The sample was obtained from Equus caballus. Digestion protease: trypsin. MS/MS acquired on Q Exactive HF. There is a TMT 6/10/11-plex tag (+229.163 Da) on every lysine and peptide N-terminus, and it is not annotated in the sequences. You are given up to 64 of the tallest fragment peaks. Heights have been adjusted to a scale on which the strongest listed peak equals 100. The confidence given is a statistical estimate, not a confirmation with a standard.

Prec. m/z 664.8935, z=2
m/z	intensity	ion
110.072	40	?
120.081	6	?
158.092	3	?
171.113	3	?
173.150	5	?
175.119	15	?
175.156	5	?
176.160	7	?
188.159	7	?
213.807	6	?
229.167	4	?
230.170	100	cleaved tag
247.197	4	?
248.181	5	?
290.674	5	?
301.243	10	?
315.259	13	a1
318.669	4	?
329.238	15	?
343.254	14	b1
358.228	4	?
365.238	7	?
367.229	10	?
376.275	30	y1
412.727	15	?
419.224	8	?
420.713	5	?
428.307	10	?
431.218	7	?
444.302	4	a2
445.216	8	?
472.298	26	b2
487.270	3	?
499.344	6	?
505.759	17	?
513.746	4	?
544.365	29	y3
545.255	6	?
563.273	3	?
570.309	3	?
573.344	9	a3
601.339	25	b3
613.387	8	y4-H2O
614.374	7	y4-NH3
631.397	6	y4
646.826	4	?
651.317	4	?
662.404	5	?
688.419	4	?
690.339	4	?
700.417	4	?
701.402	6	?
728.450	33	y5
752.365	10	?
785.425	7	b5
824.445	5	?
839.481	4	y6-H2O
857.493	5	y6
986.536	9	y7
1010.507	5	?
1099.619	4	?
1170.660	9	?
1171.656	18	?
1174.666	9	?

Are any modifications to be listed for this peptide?
No, there is none to report.

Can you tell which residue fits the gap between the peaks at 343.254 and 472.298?
Peak-to-peak difference 129.044; matches glutamate (E), residue mass 129.043.

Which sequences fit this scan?
IEEPSPAK, 0.99

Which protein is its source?
Titin (TTN, A0A5F5PKC5), residues 9419 to 9426.

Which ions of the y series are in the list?
y1, y3, y4, y5, y6 and y7.